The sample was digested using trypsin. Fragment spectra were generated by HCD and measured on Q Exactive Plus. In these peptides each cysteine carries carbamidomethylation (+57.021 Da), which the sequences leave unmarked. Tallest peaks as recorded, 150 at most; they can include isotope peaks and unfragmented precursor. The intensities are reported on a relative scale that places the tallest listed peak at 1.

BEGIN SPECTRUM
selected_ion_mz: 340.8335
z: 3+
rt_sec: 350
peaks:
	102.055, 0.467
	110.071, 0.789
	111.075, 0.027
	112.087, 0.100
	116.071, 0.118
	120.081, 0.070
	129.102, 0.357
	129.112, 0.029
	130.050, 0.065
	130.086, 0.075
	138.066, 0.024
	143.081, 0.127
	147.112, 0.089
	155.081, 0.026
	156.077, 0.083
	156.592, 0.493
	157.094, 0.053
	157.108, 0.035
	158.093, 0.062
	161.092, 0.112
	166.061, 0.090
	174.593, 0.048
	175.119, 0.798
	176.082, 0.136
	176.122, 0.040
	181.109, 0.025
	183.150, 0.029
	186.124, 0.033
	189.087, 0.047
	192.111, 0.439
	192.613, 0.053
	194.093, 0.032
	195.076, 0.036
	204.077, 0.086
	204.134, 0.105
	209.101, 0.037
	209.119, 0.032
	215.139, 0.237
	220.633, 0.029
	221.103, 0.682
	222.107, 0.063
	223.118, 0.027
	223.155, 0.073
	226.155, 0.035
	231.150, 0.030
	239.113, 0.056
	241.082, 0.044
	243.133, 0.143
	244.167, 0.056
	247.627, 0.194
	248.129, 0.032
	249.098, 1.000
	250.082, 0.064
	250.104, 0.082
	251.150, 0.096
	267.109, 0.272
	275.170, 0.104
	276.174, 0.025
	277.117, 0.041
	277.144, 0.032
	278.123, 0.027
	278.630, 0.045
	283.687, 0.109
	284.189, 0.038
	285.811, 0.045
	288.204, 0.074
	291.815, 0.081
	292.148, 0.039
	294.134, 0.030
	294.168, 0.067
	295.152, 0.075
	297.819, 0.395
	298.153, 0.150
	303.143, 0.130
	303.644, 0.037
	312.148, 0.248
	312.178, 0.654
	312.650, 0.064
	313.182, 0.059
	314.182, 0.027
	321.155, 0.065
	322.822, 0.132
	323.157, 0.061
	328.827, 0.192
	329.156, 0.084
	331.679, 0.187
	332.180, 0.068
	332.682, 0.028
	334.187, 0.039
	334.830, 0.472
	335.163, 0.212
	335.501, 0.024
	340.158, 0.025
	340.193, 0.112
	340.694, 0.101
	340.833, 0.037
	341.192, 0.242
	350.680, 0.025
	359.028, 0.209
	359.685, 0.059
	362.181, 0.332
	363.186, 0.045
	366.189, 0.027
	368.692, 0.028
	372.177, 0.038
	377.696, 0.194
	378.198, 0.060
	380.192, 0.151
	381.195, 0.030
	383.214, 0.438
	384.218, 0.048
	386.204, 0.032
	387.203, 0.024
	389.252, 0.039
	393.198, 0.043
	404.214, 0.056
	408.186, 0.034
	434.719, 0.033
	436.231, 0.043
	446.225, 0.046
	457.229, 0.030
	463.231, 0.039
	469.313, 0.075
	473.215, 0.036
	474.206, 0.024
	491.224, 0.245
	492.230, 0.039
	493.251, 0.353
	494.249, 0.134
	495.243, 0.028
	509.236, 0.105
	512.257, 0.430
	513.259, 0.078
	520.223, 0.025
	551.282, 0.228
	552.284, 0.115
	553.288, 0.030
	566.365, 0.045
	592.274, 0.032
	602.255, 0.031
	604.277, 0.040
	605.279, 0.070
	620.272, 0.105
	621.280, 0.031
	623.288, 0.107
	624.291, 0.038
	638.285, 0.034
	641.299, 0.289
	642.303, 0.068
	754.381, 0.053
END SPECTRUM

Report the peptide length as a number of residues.
A total of 8 residues.

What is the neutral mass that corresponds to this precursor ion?
Mass (neutral) 1019.479 Da, computed as (m/z − 1.00728) × 3.

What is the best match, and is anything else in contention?
EHLEEAHR (99%)

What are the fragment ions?
175.119 y_1, 312.178 y_2, 156.592 y_2++, 383.214 y_3, 192.111 y_3++, 512.257 y_4, 641.299 y_5, 321.155 y_5++, 754.381 y_6, 377.696 y_6++, 446.225 y_7++, 297.819 y_7+++, 267.109 b_2, 380.192 b_3, 509.236 b_4, 157.108 y_1-H2O, 158.093 y_1-NH3, 294.168 y_2-H2O, 295.152 y_2-NH3, 366.189 y_3-NH3, 494.249 y_4-H2O, 247.627 y_4-H2O++, 623.288 y_5-H2O, 312.148 y_5-H2O++, 368.692 y_6-H2O++, 249.098 b_2-H2O, 362.181 b_3-H2O, 491.224 b_4-H2O, 620.272 b_5-H2O, 102.055 a_1, 239.113 a_2, 334.830 prec-H2O+++, 340.833 prec+++, 181.109 int. AH-CO, 209.101 int. AH, 215.139 int. LE-CO, 223.155 int. HL-CO, 243.133 int. LE, 251.150 int. HL, 372.177 int. LEE, 110.071 imm. H, 112.087 imm. R-NH3, 129.112 imm. R, 111.075 imm. H isotope, 157.094 y_2++ isotope, 176.122 y_1 isotope, 192.613 y_3++ isotope, 248.129 y_4-H2O++ isotope, 298.153 y_7+++ isotope, 312.650 y_5-H2O++ isotope, 313.182 y_2 isotope, 314.182 y_2 2nd isotope, 335.163 prec-H2O+++ isotope, 335.501 prec-H2O+++ 2nd isotope, 363.186 b_3-H2O isotope, 378.198 y_6++ isotope, 381.195 b_3 isotope, 384.218 y_3 isotope, 492.230 b_4-H2O isotope, 513.259 y_4 isotope, 621.280 b_5-H2O isotope, 624.291 y_5-H2O isotope, 642.303 y_5 isotope